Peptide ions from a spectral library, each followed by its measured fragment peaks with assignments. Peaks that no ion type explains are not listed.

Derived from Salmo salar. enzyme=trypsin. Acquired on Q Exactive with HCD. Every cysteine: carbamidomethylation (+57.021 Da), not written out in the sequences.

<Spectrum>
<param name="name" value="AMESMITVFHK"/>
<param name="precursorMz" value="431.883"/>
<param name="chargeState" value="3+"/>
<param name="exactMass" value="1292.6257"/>
<peak_list>
  <peak m_z="102.056" ab="15" assignment="immonium E"/>
  <peak m_z="104.054" ab="98" assignment="immonium M"/>
  <peak m_z="110.072" ab="100" assignment="immonium H"/>
  <peak m_z="120.081" ab="13" assignment="immonium F"/>
  <peak m_z="129.103" ab="26" assignment="y1-H2O"/>
  <peak m_z="130.086" ab="7" assignment="y1-NH3"/>
  <peak m_z="147.113" ab="13" assignment="y1"/>
  <peak m_z="175.090" ab="94" assignment="a2"/>
  <peak m_z="203.085" ab="32" assignment="b2"/>
  <peak m_z="266.161" ab="41" assignment="y2-H2O"/>
  <peak m_z="284.171" ab="67" assignment="y2"/>
  <peak m_z="330.111" ab="32" assignment="internal MES-H2O"/>
  <peak m_z="348.122" ab="19" assignment="internal MES"/>
  <peak m_z="384.201" ab="6" assignment="internal VFH"/>
  <peak m_z="413.230" ab="5" assignment="y3-H2O"/>
  <peak m_z="485.249" ab="6" assignment="internal TVFH"/>
  <peak m_z="530.305" ab="21" assignment="y4"/>
  <peak m_z="613.344" ab="4" assignment="y5-H2O"/>
  <peak m_z="631.357" ab="57" assignment="y5"/>
  <peak m_z="744.439" ab="25" assignment="y6"/>
  <peak m_z="875.476" ab="6" assignment="y7"/>
  <peak m_z="962.508" ab="4" assignment="y8"/>
</peak_list>
</Spectrum>
Chance of being right: 0.99

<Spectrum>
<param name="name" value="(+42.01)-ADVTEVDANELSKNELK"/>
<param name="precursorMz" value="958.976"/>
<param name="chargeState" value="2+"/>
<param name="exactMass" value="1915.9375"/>
<peak_list>
  <peak m_z="147.113" ab="12" assignment="y1"/>
  <peak m_z="183.113" ab="4" assignment="internal VT-H2O"/>
  <peak m_z="187.108" ab="14" assignment="internal DV-CO"/>
  <peak m_z="201.124" ab="4" assignment="internal VT"/>
  <peak m_z="215.103" ab="5" assignment="internal DV"/>
  <peak m_z="229.082" ab="42" assignment="b2"/>
  <peak m_z="231.097" ab="16" assignment="internal TE"/>
  <peak m_z="244.093" ab="8" assignment="internal NE"/>
  <peak m_z="260.197" ab="15" assignment="y2"/>
  <peak m_z="298.140" ab="24" assignment="internal DVT-H2O"/>
  <peak m_z="300.155" ab="50" assignment="a3"/>
  <peak m_z="312.157" ab="3" assignment="internal VTE-H2O"/>
  <peak m_z="316.149" ab="11" assignment="internal DVT"/>
  <peak m_z="328.150" ab="75" assignment="b3"/>
  <peak m_z="330.165" ab="4" assignment="internal VTE"/>
  <peak m_z="357.177" ab="8" assignment="internal NEL"/>
  <peak m_z="371.227" ab="3" assignment="y3-H2O"/>
  <peak m_z="389.243" ab="3" assignment="y3"/>
  <peak m_z="411.187" ab="100" assignment="b4-H2O"/>
  <peak m_z="429.198" ab="44" assignment="b4"/>
  <peak m_z="430.155" ab="4" assignment="internal DANE"/>
  <peak m_z="445.192" ab="10" assignment="internal DVTE"/>
  <peak m_z="459.221" ab="3" assignment="internal SKNE"/>
  <peak m_z="486.256" ab="5" assignment="y4-NH3"/>
  <peak m_z="503.281" ab="15" assignment="y4"/>
  <peak m_z="540.230" ab="55" assignment="b5-H2O"/>
  <peak m_z="558.240" ab="10" assignment="b5"/>
  <peak m_z="573.313" ab="3" assignment="y10++"/>
  <peak m_z="630.827" ab="3" assignment="y11++"/>
  <peak m_z="631.378" ab="15" assignment="y5"/>
  <peak m_z="657.309" ab="11" assignment="b6"/>
  <peak m_z="680.355" ab="4" assignment="y12++"/>
  <peak m_z="718.412" ab="34" assignment="y6"/>
  <peak m_z="795.403" ab="9" assignment="y14++"/>
  <peak m_z="831.495" ab="19" assignment="y7"/>
  <peak m_z="1074.574" ab="13" assignment="y9"/>
  <peak m_z="1086.461" ab="4" assignment="b10"/>
  <peak m_z="1145.615" ab="36" assignment="y10"/>
  <peak m_z="1260.642" ab="67" assignment="y11"/>
  <peak m_z="1342.679" ab="11" assignment="y12-NH3"/>
  <peak m_z="1359.713" ab="35" assignment="y12"/>
  <peak m_z="1488.748" ab="23" assignment="y13"/>
  <peak m_z="1572.778" ab="4" assignment="y14-NH3"/>
  <peak m_z="1589.801" ab="29" assignment="y14"/>
</peak_list>
</Spectrum>
Chance of being right: 0.99

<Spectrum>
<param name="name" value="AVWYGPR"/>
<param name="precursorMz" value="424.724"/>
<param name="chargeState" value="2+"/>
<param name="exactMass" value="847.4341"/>
<peak_list>
  <peak m_z="70.067" ab="52" assignment="immonium P"/>
  <peak m_z="72.082" ab="100" assignment="immonium V"/>
  <peak m_z="112.087" ab="9" assignment="immonium R-NH3"/>
  <peak m_z="143.118" ab="100" assignment="a2"/>
  <peak m_z="159.092" ab="88" assignment="immonium W"/>
  <peak m_z="171.113" ab="15" assignment="b2"/>
  <peak m_z="175.119" ab="67" assignment="y1"/>
  <peak m_z="329.194" ab="42" assignment="y3"/>
  <peak m_z="331.159" ab="12" assignment="y5-NH3++"/>
  <peak m_z="492.255" ab="39" assignment="y4"/>
  <peak m_z="678.334" ab="15" assignment="y5"/>
</peak_list>
</Spectrum>
Chance of being right: 0.95

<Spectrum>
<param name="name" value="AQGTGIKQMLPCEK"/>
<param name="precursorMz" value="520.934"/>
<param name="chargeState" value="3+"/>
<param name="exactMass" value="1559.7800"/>
<peak_list>
  <peak m_z="129.102" ab="97" assignment="y1-H2O"/>
  <peak m_z="130.086" ab="8" assignment="y1-NH3"/>
  <peak m_z="133.043" ab="6" assignment="immonium C(cam)"/>
  <peak m_z="147.112" ab="19" assignment="y1"/>
  <peak m_z="183.077" ab="23" assignment="b2-NH3"/>
  <peak m_z="200.103" ab="12" assignment="b2"/>
  <peak m_z="258.145" ab="7" assignment="y2-H2O"/>
  <peak m_z="436.188" ab="9" assignment="y3"/>
  <peak m_z="511.261" ab="10" assignment="b6-NH3"/>
  <peak m_z="533.238" ab="100" assignment="y4"/>
  <peak m_z="646.323" ab="24" assignment="y5"/>
  <peak m_z="777.372" ab="7" assignment="y6"/>
  <peak m_z="905.410" ab="7" assignment="y7"/>
  <peak m_z="1033.521" ab="6" assignment="y8"/>
</peak_list>
</Spectrum>
Chance of being right: 0.99